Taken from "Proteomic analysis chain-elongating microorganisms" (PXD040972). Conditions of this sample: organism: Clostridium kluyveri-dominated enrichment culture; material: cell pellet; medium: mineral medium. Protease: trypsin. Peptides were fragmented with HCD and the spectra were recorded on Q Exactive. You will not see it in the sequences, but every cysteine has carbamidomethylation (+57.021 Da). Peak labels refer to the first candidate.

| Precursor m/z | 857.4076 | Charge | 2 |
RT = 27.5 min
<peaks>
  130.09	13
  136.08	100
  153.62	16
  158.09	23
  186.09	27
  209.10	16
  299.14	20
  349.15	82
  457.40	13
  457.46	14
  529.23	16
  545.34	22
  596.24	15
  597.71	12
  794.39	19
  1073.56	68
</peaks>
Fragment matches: [(545.34, "y5"), (1073.56, "y10"), (186.09, "b2 +NA"), (349.15, "b3 +Y"), (130.09, "y1-NH3"), (158.09, "a2"), (529.23, "internal-PTNTD"), (136.08, "immonium Y")]
Best match: NAYYEPTNTDNKGVK, high
Modified residues: none
Error: +0.0 ppm
Bond coverage: 4 of 14
Residues the ladder does not order: N1-A2, Y4-E5, P6-D10, N11-K15